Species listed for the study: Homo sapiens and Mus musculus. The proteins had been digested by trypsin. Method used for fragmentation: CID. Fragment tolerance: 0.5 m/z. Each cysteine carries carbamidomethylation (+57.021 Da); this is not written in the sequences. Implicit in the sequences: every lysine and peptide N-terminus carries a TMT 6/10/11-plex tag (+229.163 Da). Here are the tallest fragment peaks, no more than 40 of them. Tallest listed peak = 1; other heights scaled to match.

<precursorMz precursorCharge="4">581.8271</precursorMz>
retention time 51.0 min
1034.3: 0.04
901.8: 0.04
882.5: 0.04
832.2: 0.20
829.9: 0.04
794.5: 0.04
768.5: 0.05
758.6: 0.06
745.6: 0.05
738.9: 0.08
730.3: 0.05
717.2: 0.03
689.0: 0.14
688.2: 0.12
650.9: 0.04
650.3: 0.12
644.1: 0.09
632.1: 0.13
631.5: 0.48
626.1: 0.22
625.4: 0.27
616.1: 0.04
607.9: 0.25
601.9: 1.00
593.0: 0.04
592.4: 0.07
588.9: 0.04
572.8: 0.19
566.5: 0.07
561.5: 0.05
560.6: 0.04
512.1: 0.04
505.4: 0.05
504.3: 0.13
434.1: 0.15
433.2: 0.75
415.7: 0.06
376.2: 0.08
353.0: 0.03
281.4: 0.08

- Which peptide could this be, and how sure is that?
  DIESAPLHIAVTGETGAGK
Est. probability: 0.99
Could also be: none

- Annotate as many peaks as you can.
  y1 = 376.2, y2 = 433.2, y3 = 504.3, y4 = 561.5, y4++ = 281.4, y10++ = 560.6, b5 = 745.6, b11++ = 688.2, b12++ = 738.9, b14++ = 832.2, b15++ = 882.5, y11-H2O++ = 607.9, y2 iso1 = 434.1, y3 iso1 = 505.4

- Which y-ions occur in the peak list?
  y1, y2, y3, y4 and y10.

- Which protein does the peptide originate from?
  T-cell-specific guanine nucleotide triphosphate-binding protein 1 (Tgtp1, Q62293, Mus musculus), residues 51 to 69.